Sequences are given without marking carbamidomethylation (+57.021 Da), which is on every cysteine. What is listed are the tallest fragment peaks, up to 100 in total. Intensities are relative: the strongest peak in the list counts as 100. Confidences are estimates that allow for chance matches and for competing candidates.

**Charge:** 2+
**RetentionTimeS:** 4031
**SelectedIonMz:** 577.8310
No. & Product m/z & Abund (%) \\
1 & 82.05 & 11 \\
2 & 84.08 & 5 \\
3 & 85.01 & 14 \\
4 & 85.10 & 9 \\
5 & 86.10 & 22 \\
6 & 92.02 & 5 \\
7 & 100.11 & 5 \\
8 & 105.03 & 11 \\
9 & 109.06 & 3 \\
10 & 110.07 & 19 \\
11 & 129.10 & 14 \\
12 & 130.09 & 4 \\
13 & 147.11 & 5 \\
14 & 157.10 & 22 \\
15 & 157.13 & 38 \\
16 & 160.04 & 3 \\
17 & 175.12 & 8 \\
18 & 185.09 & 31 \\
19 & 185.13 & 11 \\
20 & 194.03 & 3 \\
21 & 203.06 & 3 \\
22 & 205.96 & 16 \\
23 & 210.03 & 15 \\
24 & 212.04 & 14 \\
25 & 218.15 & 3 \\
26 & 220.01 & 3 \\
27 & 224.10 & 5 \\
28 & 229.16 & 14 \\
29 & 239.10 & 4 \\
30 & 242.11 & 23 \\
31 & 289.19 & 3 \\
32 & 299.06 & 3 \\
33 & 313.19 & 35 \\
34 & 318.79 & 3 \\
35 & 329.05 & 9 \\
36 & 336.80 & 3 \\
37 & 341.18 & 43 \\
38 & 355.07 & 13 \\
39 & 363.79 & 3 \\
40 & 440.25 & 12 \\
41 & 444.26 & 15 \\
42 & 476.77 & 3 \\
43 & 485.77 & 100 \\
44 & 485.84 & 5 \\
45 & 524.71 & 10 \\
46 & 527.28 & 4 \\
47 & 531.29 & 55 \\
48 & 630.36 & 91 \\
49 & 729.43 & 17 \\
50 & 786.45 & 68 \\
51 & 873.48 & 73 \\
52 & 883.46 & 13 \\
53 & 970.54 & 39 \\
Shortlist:
1. ALPSGVVSPTAR | 99%
Mods: none | Elemental formula: C50H87N15O16 | Error: +1.7 ppm | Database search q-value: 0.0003 | Observed mass: 1153.647 Da | Order not fixed by the main ion series: A1-L2, P9-A11
Annotated peaks:
* 86.10 = L/I immonium
* 129.10 = internal-GV-CO
* 157.10 = internal-GV
* 157.13 = a_2
* 175.12 = y_1
* 185.09 = internal-PS
* 185.13 = b_2
* 224.10 = internal-PSG-H2O
* 242.11 = internal-PSG
* 341.18 = internal-PSGV
* 440.25 = internal-PSGVV
* 444.26 = y_4
* 476.77 = y_10-H2O^2
* 485.77 = y_10^2
* 527.28 = internal-PSGVVS
* 531.29 = y_5
* 630.36 = y_6
* 729.43 = y_7
* 786.45 = y_8
* 873.48 = y_9
* 970.54 = y_10

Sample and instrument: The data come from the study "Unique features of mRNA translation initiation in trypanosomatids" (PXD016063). The study's record names Leishmania tarentolae and Trypanosoma cruzi strain CL Brener. Protein cleavage by trypsin. Instrument of acquisition: Q Exactive.